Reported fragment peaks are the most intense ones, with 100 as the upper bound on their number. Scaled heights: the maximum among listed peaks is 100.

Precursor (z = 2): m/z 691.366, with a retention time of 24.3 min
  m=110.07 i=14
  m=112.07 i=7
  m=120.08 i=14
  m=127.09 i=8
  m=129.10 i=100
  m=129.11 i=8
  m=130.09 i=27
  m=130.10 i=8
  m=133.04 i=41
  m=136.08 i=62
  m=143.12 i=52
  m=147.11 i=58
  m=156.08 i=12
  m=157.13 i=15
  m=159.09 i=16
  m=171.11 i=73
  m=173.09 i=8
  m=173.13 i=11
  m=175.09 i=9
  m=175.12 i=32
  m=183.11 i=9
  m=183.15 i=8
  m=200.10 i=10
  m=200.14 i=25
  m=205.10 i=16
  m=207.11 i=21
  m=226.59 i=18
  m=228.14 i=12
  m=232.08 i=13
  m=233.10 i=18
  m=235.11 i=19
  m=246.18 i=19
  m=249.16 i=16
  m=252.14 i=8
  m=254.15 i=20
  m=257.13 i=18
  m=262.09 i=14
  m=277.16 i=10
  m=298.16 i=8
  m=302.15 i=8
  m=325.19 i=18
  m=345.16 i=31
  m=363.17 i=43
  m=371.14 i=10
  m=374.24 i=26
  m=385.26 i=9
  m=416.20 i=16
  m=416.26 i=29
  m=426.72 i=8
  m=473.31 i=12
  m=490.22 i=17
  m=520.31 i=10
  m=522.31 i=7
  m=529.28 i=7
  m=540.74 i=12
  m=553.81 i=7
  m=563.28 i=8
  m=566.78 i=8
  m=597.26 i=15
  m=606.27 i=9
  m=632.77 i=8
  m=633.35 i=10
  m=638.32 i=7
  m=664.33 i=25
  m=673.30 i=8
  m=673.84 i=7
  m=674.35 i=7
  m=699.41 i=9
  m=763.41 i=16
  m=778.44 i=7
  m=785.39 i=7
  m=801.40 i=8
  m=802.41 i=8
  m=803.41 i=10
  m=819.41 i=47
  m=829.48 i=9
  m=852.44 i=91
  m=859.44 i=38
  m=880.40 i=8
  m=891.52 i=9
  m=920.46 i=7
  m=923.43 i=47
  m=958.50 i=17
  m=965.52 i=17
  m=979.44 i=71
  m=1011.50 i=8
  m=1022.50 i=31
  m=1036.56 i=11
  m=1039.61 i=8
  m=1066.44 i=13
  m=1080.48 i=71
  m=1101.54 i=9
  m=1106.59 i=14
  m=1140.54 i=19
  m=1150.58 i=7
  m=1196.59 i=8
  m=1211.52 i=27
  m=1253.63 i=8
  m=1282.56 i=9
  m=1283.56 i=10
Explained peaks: 147.11 -> y1 +K, 246.18 -> y2 +V, 1011.50 -> y9, 1140.54 -> y10 +E, 1253.63 -> y11 +L, 129.10 -> y1-H2O, 130.09 -> y1-NH3, 923.43 -> y8-NH3, 136.08 -> immonium Y
Top candidate: KLEATVDEYSVK [strong]
Modifications: none
Elemental formula: C61H100N14O22
Bonds covered: 5 of 11
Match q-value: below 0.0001
Precursor neutral mass: 1380.717 Da
Order taken from the database: A4-S10
Apparently also in the isolation window: VAMTC[Carbamidomethyl]EGC[Carbamidomethyl]VGAVK, 2+, precursor 691.32. Ions: 171.11 -> b2, 302.15 -> b3, 374.24 -> y4, 473.31 -> y5, 819.41 -> y8, 979.44 -> y9, 1080.48 -> y10, 1211.52 -> y11, 1282.56 -> y12

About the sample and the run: The sample was taken from Arabidopsis thaliana. Experimental condition: strain: Col-0; genotype: wild type; treatment: 15N metabolic labelling. Protein digestion was performed with trypsin. Note that the data were acquired on Orbitrap Exploris 240 with HCD fragmentation.